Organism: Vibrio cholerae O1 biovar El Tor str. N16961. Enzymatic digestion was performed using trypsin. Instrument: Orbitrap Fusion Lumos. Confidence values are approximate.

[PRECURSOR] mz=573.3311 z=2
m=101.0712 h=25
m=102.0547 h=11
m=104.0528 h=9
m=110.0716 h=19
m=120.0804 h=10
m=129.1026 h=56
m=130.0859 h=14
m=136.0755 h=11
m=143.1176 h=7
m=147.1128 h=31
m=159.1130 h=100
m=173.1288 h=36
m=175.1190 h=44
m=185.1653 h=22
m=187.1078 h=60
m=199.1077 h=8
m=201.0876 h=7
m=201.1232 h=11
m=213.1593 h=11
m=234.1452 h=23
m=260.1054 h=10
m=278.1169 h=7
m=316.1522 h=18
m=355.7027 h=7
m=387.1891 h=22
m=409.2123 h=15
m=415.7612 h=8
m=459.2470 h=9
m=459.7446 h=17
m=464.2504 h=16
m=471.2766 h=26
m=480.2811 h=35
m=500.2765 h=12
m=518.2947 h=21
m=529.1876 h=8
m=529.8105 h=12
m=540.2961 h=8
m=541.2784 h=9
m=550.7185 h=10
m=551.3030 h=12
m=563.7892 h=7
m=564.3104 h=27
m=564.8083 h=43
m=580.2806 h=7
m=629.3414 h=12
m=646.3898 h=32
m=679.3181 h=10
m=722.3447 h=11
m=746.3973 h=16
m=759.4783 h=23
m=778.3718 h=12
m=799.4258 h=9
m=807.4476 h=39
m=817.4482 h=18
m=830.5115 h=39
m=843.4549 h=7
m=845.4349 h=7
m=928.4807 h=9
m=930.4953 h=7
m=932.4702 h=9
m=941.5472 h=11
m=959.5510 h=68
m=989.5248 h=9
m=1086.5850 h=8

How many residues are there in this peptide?
It contains 11 residues.

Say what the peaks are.
mz,ion
147.1128,y1 +K
234.1452,y2 +S
518.2947,y5 +NGL
646.3898,y6 +K
759.4783,y7 +L
830.5115,y8 +A
415.7612,y8 2+
959.5510,y9 +E
480.2811,y9 2+
529.8105,y10 2+ +V
187.1078,b2 +SV
316.1522,b3 +E
387.1891,b4 +A
500.2765,b5 +L
799.4258,b8 +KNG
129.1026,y1-H2O
130.0859,y1-NH3
941.5472,y9-H2O
471.2766,y9-H2O 2+
159.1130,a2
173.1288,int(LS-CO)
201.0876,int(EA)
201.1232,int(LS)
102.0547,immonium E

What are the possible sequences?
SVEALKNGLSK
Match confidence: 0.99

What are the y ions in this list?
y1, y2, y5, y6, y7, y8, y9 and y10.